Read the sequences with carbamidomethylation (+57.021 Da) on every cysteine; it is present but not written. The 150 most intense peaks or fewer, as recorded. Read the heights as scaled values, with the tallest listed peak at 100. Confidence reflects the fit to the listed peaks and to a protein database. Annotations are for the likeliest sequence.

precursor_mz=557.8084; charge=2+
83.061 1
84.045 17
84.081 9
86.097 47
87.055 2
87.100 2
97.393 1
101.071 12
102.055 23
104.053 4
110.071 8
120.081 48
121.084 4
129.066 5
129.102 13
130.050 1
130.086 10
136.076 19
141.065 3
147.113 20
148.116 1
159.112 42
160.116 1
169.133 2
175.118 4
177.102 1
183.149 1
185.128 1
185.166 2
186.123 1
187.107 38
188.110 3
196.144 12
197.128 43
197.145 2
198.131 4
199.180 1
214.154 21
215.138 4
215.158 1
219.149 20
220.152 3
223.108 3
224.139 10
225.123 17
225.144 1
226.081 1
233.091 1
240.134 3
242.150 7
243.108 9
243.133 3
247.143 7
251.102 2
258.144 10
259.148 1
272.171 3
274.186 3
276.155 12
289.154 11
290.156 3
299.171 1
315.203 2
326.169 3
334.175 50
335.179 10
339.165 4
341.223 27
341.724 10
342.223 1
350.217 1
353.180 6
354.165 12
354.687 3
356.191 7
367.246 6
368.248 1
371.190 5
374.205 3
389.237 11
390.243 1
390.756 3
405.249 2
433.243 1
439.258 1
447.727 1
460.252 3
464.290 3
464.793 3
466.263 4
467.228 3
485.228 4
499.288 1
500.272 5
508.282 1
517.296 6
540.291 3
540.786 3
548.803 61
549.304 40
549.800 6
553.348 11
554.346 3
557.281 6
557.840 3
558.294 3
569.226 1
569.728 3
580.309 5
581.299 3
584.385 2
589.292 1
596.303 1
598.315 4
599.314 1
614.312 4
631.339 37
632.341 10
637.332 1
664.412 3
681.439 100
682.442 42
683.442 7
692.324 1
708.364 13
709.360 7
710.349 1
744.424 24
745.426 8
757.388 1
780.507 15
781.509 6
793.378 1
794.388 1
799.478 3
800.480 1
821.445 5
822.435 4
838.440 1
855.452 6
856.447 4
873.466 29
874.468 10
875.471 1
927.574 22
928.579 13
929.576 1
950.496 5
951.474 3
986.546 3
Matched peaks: 147.113 y1 +K, 276.155 y2 +E, 389.237 y3 +L, 517.296 y4 +Q, 631.339 y5 +N, 744.424 y6 +I, 873.466 y7 +E, 986.546 y8 +L, 242.150 b2 +QL, 371.190 b3 +E, 598.315 b5 +IN, 129.102 y1-H2O, 130.086 y1-NH3, 258.144 y2-H2O, 499.288 y4-H2O, 500.272 y4-NH3, 614.312 y5-NH3, 855.452 y7-H2O, 224.139 b2-H2O, 225.123 b2-NH3, 353.180 b3-H2O, 354.165 b3-NH3, 466.263 b4-H2O, 580.309 b5-H2O, 708.364 b6-H2O, 821.445 b7-H2O, 822.435 b7-NH3, 950.496 b8-H2O, 951.474 b8-NH3, 101.071 a1, 214.154 a2, 548.803 precursor-H2O++, 356.191 internal INQ, 84.045 E-H2O immonium, 84.081 K-NH3 immonium, 86.097 L/I immonium, 87.055 N immonium, 102.055 E immonium, 87.100 L/I immonium isotope, 148.116 y1 isotope, 215.158 a2 isotope, 225.144 b2-H2O isotope, 259.148 y2-H2O isotope, 390.243 y3 isotope, 549.304 precursor-H2O++ isotope, 549.800 precursor-H2O++ 2nd isotope, 599.314 b5 isotope, 632.341 y5 isotope, 745.426 y6 isotope, 874.468 y7 isotope, 875.471 y7 2nd isotope
Top candidate: QLEINQLEK (0.99)
Elemental formula: C48H83N13O17 | Matched intensity: 43% | Bonds covered: 8 of 8 | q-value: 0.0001 | Protein: Eukaryotic translation initiation factor 2A (NEZAVI_LOCUS12015, A0A9P0MQE8) | Residues: 548-556 | Species: Nezara viridula | Precursor neutral mass: 1113.602 Da | Residues whose order the peaks leave open: none

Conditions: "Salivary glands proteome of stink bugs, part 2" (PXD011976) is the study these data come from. Taxon: Nezara viridula. Experimental condition: material: salivary glands; sex and stage: mature female; extract: soluble protein extract, trypsin digest. Digestion of the proteins employed trypsin. Tandem mass spectra were obtained on Q Exactive Plus.